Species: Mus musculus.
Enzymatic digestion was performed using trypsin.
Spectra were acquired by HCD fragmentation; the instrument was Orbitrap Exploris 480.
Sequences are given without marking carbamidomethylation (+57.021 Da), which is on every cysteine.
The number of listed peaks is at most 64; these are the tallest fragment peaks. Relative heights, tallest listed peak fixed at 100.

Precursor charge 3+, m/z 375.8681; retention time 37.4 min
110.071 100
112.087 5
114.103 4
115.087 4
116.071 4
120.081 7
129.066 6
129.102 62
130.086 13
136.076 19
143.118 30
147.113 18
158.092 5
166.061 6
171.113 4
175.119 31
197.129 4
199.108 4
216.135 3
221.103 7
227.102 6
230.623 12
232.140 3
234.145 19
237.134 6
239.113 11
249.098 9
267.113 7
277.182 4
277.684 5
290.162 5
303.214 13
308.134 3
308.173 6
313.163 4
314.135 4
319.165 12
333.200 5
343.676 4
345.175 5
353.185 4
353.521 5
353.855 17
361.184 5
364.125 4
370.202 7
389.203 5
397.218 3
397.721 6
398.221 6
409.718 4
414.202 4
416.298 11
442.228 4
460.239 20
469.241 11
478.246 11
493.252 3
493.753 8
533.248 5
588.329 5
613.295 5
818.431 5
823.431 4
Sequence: AVHTEKPESK (near certain, 99%)
Mods: none
Formula: C48H80N14O17
Error: -0.1 ppm
Matched intensity: 60%
Protein: Inactive tyrosine-protein kinase PEAK1 (Peak1, Q69Z38)
Protein positions: 430-439
Neutral mass: 1124.582 Da
Residues the ladder does not order: A1-V2, T4-E5, P7-E8
Peak annotations: {"imm. H": 110.071, "y1-H2O": 129.102, "y1-NH3": 130.086, "a2": 143.118, "y1": 147.113, "b2": 171.113, "internal PE-CO": 199.108, "y2-H2O": 216.135, "internal HT-H2O": 221.103, "internal PE": 227.102, "y4^2+": 230.623, "y2": 234.145, "internal VH": 237.134, "internal HT": 239.113, "b3-H2O": 290.162, "b3": 308.173, "internal PES": 314.135, "y8^3+": 319.165, "y3-H2O": 345.175, "y7^2+": 409.718, "y4-H2O": 442.228, "y4": 460.239, "y8-H2O^2+": 469.241, "y8^2+": 478.246, "y5": 588.329, "y7": 818.431}